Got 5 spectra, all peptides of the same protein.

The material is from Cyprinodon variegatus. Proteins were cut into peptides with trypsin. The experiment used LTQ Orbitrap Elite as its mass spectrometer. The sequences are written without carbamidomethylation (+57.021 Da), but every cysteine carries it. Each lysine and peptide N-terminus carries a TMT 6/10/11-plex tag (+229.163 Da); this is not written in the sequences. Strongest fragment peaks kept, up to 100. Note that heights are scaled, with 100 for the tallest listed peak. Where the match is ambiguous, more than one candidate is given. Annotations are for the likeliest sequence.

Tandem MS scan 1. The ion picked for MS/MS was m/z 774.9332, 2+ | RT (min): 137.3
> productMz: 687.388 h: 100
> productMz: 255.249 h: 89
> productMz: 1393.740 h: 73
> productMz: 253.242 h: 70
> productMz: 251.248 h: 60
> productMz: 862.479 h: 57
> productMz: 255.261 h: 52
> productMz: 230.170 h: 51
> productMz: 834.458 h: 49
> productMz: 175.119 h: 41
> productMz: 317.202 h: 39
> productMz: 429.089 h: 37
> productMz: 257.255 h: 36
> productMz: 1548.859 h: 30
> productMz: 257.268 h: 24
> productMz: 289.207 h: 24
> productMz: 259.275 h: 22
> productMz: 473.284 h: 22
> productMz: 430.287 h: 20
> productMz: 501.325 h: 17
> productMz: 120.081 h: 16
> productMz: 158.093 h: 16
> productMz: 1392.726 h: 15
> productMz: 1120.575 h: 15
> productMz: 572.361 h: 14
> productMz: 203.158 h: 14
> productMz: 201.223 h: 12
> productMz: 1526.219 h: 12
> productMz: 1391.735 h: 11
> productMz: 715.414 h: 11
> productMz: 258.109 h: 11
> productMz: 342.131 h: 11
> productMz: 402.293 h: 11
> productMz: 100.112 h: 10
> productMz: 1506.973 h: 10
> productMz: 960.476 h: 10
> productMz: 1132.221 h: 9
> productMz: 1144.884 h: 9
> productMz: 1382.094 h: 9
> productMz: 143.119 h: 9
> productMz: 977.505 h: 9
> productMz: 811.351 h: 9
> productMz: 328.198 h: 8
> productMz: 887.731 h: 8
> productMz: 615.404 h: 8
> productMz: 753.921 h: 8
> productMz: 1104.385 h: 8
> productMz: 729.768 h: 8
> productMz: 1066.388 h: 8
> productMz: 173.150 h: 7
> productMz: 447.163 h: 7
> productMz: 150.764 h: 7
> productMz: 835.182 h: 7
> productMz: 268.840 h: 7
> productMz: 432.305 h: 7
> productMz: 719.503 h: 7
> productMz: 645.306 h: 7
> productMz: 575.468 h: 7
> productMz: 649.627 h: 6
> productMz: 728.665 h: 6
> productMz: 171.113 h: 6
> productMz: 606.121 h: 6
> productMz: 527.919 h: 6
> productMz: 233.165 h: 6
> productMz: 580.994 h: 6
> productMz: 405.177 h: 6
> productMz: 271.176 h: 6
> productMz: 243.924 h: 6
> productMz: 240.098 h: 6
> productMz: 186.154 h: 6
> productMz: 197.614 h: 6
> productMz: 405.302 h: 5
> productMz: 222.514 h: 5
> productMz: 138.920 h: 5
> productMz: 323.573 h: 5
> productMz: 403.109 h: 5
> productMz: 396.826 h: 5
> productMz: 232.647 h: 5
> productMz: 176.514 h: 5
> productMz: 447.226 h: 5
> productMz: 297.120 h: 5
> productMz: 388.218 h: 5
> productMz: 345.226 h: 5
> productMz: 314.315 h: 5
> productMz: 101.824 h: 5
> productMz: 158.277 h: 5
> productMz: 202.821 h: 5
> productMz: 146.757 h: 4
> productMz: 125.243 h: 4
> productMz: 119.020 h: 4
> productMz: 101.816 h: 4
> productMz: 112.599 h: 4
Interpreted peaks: y1 175.119 | y3 345.226 | y4 473.284 | y6 715.414 | y7 862.479 | y8 977.505 | b1 317.202 | b2 430.287 | b3 501.325 | b4 572.361 | b5 687.388 | b6 834.458 | y1-NH3 158.093 | y2-NH3 271.176 | y3-NH3 328.198 | y8-NH3 960.476 | a1 289.207 | a2 402.293 | p 1548.859 | internal AAD 258.109 | internal AADF 405.177 | internal ADFI 447.226 | F immonium 120.081 | tag ion 230.170
Assignment: SIAADFIEQGIR 0.99

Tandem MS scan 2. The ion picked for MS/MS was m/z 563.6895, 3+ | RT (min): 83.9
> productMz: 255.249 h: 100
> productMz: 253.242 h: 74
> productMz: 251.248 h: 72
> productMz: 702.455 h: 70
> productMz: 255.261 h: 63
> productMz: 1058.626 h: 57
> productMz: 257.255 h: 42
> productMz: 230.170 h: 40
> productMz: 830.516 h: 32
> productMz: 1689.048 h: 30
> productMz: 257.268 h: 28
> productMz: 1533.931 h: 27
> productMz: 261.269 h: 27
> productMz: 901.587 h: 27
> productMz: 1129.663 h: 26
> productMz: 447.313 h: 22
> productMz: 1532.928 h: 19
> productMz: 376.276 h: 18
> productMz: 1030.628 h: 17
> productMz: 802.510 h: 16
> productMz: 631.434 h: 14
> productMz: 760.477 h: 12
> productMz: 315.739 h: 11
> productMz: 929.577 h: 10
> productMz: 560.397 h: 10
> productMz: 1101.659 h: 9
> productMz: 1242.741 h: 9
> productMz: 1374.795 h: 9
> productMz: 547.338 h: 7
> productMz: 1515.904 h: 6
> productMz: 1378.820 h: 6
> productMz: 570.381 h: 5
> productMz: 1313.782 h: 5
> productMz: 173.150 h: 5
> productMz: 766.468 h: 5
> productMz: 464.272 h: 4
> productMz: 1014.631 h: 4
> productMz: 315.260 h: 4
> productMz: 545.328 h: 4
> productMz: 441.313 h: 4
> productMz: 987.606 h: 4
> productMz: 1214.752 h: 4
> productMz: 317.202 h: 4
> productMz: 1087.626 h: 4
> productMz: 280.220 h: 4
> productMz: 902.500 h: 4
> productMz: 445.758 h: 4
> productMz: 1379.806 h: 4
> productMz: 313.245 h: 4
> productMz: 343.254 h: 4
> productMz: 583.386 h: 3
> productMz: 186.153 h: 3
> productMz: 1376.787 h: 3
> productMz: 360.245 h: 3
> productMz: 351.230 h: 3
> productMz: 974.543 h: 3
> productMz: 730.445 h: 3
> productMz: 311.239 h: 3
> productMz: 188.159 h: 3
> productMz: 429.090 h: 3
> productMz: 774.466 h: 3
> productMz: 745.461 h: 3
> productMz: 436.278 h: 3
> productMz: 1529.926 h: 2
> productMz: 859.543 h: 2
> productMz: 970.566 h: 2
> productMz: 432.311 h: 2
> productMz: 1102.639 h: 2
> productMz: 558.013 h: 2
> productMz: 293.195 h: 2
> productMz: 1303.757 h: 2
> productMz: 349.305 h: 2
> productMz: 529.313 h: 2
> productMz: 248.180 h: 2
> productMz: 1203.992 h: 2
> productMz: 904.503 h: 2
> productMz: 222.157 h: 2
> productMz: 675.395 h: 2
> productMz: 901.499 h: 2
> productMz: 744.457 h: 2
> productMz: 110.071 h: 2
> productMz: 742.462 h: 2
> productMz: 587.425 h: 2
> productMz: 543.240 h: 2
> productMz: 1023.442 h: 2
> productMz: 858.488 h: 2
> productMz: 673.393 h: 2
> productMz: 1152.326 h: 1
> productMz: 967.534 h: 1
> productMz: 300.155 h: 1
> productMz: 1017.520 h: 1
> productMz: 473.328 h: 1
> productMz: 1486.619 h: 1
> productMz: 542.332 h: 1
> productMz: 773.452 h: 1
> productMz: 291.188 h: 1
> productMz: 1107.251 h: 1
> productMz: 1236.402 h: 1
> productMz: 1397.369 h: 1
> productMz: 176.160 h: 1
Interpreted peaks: y1 376.276 | y2 447.313 | y3 560.397 | y4 631.434 | y5 760.477 | y6 859.543 | y7 987.606 | y8 1102.639 | b1 587.425 | b2 702.455 | b3 830.516 | b4 929.577 | b5 1058.626 | b6 1129.663 | b7 1242.741 | b8 1313.782 | y5-H2O 742.462 | a4 901.587 | a5 1030.628 | a6 1101.659 | a7 1214.752 | p-NH3^3 558.013 | p 1689.048 | internal VEA 300.155 | tag ion 230.170
Assignment: KDQVEALAK 0.99

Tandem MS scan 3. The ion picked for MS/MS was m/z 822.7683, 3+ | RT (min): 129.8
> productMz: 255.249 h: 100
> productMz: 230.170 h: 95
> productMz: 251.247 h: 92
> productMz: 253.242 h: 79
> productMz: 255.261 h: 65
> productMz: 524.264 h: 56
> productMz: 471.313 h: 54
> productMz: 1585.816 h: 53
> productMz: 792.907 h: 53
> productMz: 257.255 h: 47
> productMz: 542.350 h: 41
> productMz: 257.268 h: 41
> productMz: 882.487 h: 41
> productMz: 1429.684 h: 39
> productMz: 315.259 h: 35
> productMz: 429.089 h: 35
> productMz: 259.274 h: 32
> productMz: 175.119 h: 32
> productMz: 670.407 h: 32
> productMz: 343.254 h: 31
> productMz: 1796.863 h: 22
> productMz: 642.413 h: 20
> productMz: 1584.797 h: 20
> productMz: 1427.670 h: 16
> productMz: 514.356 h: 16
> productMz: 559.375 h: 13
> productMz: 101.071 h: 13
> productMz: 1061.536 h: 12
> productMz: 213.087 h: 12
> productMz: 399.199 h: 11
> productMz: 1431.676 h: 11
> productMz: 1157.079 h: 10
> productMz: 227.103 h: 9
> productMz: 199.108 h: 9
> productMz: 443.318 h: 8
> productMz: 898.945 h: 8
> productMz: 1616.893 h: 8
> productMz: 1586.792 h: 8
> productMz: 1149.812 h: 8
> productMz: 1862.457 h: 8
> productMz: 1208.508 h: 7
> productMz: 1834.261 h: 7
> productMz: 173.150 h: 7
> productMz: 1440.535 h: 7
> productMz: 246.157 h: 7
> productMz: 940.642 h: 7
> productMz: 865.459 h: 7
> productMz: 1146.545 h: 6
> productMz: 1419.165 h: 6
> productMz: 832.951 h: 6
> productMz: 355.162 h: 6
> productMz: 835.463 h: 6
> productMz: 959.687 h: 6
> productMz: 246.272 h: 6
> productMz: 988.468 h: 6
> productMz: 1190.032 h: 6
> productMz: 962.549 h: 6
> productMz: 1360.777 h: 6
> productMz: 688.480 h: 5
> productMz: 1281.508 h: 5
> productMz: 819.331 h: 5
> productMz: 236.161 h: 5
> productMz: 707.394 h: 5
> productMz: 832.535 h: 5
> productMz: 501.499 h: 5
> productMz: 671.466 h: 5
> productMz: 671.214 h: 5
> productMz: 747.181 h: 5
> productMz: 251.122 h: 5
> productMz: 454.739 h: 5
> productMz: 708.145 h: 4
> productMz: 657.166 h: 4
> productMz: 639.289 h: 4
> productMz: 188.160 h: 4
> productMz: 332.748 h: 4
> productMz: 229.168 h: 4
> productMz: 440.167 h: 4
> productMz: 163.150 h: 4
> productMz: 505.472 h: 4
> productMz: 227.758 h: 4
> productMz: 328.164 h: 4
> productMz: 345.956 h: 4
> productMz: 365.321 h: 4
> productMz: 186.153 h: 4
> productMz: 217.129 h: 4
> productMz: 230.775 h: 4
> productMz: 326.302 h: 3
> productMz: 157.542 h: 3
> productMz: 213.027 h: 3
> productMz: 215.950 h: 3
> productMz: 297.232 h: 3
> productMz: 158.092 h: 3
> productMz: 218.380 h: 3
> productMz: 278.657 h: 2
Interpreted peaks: y1 175.119 | y2 246.157 | y4 524.264 | y5 639.289 | y11 1584.797 | y11^2 792.907 | y13^2 898.945 | b1 343.254 | b2 471.313 | b3 542.350 | b4 670.407 | b6 882.487 | y1-NH3 158.092 | b6-NH3 865.459 | a1 315.259 | a2 443.318 | a3 514.356 | a4 642.413 | internal QAQ 328.164 | internal PEQ 355.162 | internal AYKD 707.394 | Q immonium 101.071 | tag ion 230.170
Assignment: IQAQPDPEQAYKDFMAR 0.99

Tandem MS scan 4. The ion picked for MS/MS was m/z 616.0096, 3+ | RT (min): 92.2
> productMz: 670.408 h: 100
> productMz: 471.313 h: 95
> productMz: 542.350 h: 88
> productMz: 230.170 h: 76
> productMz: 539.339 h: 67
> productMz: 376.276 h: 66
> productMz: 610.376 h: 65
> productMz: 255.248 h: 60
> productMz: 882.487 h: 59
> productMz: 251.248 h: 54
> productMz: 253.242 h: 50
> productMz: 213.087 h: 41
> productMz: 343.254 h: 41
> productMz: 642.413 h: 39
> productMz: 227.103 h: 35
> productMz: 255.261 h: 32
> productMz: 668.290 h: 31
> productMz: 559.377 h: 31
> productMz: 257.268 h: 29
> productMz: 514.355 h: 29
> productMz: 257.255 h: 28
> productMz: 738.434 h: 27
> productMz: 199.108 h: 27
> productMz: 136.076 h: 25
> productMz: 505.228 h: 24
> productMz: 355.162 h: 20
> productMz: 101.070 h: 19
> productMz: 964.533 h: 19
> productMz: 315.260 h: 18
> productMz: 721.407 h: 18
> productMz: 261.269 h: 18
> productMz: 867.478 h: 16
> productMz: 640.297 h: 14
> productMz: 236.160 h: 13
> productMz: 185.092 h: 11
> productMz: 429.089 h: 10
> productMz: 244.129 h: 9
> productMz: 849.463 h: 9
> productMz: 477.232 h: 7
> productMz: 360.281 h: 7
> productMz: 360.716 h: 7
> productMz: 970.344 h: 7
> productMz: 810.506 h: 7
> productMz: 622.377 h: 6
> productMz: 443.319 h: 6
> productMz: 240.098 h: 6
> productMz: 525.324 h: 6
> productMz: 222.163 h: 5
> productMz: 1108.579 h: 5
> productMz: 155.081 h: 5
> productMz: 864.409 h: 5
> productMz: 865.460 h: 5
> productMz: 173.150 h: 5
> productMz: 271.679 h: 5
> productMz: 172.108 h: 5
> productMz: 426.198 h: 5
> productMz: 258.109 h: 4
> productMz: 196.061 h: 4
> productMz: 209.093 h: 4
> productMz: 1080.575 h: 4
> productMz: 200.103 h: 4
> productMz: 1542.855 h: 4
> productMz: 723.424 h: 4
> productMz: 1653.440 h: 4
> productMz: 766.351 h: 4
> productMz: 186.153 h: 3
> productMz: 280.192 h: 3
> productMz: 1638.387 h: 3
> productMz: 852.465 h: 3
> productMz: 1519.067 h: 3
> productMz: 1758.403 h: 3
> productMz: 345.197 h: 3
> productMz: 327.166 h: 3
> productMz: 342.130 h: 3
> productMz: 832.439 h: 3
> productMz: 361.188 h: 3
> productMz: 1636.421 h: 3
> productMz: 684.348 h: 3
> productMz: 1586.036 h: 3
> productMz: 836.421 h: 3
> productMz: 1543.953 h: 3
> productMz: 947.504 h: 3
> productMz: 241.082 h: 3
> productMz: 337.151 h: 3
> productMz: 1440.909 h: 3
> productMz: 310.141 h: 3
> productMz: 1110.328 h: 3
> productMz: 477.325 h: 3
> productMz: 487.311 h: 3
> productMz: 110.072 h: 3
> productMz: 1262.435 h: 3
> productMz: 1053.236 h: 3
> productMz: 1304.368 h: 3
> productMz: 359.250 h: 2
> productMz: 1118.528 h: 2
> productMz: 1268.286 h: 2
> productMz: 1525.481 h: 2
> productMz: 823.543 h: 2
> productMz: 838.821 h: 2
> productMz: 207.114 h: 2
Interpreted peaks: y1 376.276 | y2 539.339 | y3 610.376 | y4 738.434 | y5 867.478 | y6 964.533 | b1 343.254 | b2 471.313 | b3 542.350 | b4 670.408 | b6 882.487 | b8 1108.579 | y1-NH3 359.250 | y4-NH3 721.407 | y5-H2O 849.463 | y6-NH3 947.504 | b3-NH3 525.324 | b6-NH3 865.460 | a1 315.260 | a2 443.319 | a3 514.355 | a4 642.413 | internal QA-CO 172.108 | internal PD-CO 185.092 | internal PE-CO 199.108 | internal QA 200.103 | internal PE-H2O 209.093 | internal PD 213.087 | internal PE 227.103 | internal EQ-H2O 240.098 | internal EQ 258.109 | internal PDP 310.141 | internal PEQ-H2O 337.151 | internal DPE 342.130 | internal PEQ 355.162 | internal PEQA 426.198 | Q immonium 101.070 | Y immonium 136.076 | tag ion 230.170
Assignment: IQAQPDPEQAYK 0.99

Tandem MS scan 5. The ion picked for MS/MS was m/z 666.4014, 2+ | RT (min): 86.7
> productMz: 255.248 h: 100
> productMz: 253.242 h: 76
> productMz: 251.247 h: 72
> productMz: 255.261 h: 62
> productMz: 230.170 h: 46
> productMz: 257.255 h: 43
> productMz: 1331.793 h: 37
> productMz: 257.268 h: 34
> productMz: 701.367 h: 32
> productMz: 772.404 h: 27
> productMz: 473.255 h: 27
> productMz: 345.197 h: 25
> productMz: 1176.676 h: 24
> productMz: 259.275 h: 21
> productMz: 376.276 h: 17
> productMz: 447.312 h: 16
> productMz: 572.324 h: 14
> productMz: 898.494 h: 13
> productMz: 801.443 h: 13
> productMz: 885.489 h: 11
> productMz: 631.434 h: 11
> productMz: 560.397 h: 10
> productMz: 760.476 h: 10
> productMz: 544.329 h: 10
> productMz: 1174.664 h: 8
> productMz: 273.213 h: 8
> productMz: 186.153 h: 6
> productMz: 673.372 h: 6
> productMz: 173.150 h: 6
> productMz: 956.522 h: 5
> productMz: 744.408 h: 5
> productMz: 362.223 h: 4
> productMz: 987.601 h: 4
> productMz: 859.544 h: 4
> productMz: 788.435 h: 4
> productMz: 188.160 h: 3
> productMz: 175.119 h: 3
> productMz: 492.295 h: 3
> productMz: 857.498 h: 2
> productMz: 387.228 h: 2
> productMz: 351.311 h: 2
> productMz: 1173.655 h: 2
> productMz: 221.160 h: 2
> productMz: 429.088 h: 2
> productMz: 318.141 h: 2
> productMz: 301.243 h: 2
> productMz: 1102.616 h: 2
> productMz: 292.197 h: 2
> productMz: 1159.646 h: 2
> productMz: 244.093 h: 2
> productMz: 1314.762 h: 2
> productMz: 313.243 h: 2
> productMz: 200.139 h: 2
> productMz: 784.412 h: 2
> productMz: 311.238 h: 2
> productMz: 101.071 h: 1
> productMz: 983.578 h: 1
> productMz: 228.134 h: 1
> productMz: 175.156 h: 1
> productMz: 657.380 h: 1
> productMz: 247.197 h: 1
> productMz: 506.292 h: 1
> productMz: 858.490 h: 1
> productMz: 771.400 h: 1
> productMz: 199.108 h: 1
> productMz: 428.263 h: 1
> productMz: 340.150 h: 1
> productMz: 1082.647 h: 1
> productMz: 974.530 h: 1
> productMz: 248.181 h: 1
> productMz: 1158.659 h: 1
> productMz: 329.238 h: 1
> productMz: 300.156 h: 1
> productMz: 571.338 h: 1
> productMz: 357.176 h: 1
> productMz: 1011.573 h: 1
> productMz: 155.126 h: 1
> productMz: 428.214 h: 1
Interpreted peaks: y1 376.276 | y2 447.312 | y3 560.397 | y4 631.434 | y5 760.476 | y6 859.544 | y7 987.601 | b1 345.197 | b2 473.255 | b3 572.324 | b4 701.367 | b5 772.404 | b6 885.489 | b7 956.522 | a3 544.329 | a4 673.372 | a5 744.408 | a6 857.498 | p 1331.793 | internal VEA 300.156 | internal QVE 357.176 | internal QVEA 428.214 | Q immonium 101.071 | tag ion 230.170
Assignment: DQVEALAK 0.99

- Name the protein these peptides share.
  Dehydrogenase/reductase SDR family member 6 (A0A3Q2CY95).

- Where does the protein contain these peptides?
  KDQVEALAK (62-70), DQVEALAK (63-70), SIAADFIEQGIR (160-171), IQAQPDPEQAYK (189-200), IQAQPDPEQAYKDFMAR (189-205).

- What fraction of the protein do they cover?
  The peptides cover 38 of the 245 residues, i.e. 16%.